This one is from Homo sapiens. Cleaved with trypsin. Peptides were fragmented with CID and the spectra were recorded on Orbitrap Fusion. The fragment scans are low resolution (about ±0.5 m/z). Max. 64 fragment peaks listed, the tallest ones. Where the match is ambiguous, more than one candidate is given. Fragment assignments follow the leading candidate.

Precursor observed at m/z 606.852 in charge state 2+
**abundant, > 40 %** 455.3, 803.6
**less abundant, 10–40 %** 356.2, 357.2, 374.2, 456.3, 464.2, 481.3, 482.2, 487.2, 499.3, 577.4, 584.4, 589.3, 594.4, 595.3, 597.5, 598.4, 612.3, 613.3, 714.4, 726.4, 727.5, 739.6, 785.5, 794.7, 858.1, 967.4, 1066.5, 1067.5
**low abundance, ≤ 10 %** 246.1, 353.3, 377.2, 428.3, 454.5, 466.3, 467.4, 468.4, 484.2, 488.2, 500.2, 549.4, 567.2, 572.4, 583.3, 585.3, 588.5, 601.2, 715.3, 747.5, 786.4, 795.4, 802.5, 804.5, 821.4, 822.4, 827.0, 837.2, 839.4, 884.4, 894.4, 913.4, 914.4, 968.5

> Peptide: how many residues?
Its length is 11 residues.

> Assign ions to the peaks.
y2: 246.1
y3: 374.2
y4: 487.2
y5: 601.2
y6: 714.4
y7: 785.5
y8: 913.4
b4: 428.3
b5: 499.3
b6: 612.3
b7: 726.4
b8: 839.4
b9: 967.4
b10: 1066.5
y3-H2O: 356.2
b5-H2O: 481.3
b6-H2O: 594.4
b8-H2O: 821.4
y5-NH3 or a6: 584.4
y4 13C: 488.2
b5 13C: 500.2
y6 13C: 715.3
b7 13C: 727.5
b9 13C: 968.5
b10 13C: 1067.5

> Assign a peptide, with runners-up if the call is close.
SVLQAINLQVQ [near certain]

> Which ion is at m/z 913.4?
m/z 913.4 represents y8, namely the last 8 residues (QAINLQVQ), charge 1+.

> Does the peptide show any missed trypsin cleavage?
No site was missed.

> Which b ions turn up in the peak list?
b4, b5, b6, b7, b8, b9 and b10.

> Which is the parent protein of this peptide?
Laminin subunit beta-2 (LAMB2, P55268), residues 1782 to 1792.